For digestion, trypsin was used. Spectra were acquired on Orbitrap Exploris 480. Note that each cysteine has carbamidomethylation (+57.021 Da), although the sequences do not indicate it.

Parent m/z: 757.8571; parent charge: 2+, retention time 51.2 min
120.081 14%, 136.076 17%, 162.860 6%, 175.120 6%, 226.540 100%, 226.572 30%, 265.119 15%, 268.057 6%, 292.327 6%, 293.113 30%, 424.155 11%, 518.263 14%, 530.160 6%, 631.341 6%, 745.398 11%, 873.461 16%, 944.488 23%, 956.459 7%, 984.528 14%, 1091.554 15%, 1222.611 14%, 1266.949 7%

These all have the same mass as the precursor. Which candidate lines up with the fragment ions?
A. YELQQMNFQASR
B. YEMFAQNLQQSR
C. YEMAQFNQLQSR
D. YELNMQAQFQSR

Option B: YEMFAQNLQQSR.

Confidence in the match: confident, 99%
Assigned peaks: {"b2": 293.113, "y8": 944.488, "immonium Y": 136.076, "y7": 873.461, "a2": 265.119, "y9": 1091.554, "y10": 1222.611, "immonium F": 120.081, "y4": 518.263, "b3": 424.155, "y6": 745.398, "y5": 631.341, "y1": 175.120}